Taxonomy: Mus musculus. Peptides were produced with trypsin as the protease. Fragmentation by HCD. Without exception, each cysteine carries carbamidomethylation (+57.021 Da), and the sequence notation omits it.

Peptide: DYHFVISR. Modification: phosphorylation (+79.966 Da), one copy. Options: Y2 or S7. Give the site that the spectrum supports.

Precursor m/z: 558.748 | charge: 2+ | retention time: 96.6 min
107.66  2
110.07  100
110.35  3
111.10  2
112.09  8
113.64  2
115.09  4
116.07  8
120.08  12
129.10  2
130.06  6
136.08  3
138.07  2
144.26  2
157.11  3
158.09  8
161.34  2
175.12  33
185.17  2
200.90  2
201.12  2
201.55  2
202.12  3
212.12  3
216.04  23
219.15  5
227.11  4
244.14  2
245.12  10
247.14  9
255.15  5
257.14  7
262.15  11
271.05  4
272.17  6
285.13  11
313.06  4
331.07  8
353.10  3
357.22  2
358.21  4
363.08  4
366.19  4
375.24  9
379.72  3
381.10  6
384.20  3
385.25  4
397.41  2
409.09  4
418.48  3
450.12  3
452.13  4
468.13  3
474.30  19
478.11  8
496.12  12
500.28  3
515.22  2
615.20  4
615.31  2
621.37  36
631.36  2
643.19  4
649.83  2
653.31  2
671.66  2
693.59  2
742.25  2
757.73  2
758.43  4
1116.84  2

It is on Y2, making the peptide DY[+79.9663]HFVISR. The ions y4 at 474.30, b3 at 496.12 and y5 at 621.37 fit Y2 and not S7.

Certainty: near certain, 99%
Fragment annotation: 110.07 (immonium H), 112.09 (immonium R-NH3), 120.08 (immonium F), 136.08 (immonium Y), 157.11 (y1-H2O), 158.09 (y1-NH3), 175.12 (y1), 201.12 (internal IS), 216.04 (immonium Y(ph)), 219.15 (internal FV-CO), 244.14 (y2-H2O), 245.12 (y2-NH3), 247.14 (internal FV), 257.14 (internal HF-CO), 262.15 (y2), 285.13 (internal HF), 331.07 (a2), 353.10 (internal Y[+79.9663]H-CO), 357.22 (y3-H2O), 358.21 (y3-NH3), 375.24 (y3), 379.72 (y6++), 381.10 (internal Y[+79.9663]H), 384.20 (internal HFV), 468.13 (a3), 474.30 (y4), 478.11 (b3-H2O), 496.12 (b3), 615.20 (a4), 621.37 (y5), 643.19 (b4), 742.25 (b5), 758.43 (y6)